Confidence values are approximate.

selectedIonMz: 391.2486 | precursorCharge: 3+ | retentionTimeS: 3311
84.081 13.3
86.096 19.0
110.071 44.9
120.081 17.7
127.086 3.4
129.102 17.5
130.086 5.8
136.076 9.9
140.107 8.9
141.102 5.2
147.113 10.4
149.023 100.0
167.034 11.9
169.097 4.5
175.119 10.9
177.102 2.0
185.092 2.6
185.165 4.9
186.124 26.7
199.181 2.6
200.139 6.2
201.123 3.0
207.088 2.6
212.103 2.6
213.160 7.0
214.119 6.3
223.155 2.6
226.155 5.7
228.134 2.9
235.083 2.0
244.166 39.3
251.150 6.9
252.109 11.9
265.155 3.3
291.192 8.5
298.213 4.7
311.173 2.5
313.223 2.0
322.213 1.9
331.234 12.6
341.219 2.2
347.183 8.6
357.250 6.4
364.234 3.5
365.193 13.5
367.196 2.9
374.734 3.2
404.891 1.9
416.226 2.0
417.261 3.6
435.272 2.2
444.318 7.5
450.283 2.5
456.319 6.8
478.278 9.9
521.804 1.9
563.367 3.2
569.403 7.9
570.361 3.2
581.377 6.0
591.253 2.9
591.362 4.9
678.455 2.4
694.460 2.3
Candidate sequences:
* HNLLLHLK(prop)K [0.90]
Mods: propionylation on K8
Elemental formula: C55H94N16O12
Calculated mass: 1170.7237 Da
Mass error: +0.2 ppm
Backbone bonds with an ion: 7 of 8
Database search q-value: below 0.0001
From protein: Endoribonuclease LACTB2 (LACTB2, Q53H82)
Order not fixed by the main ion series: H1-N2
Peak annotations:
y1: 147.113
y2: 331.234
y3: 444.318
y4: 581.377
y4^2: 291.192
y5: 694.460
b2: 252.109
b3: 365.193
b4: 478.278
b5: 591.362
y1-H2O: 129.102
y1-NH3: 130.086
y2-H2O: 313.223
y4-H2O: 563.367
b2-NH3: 235.083
b3-H2O: 347.183
a4: 450.283
int NLL: 341.219
int LLH: 364.234
int HLK(prop): 435.272
imm(K-NH3): 84.081
imm(L/I): 86.096
imm(H): 110.071

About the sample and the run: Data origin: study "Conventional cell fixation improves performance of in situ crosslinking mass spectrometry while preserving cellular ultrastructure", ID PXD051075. The study covers Escherichia coli and Homo sapiens. The sample: strain: A549; material: cells; treatment: no fixation; dose: 1 mM labeling reagent; time: 30 min labeling; medium: Ham's F-12K with 10% FBS. The digest was prepared with trypsin. The spectra come from Orbitrap Eclipse, and fragmentation was by HCD.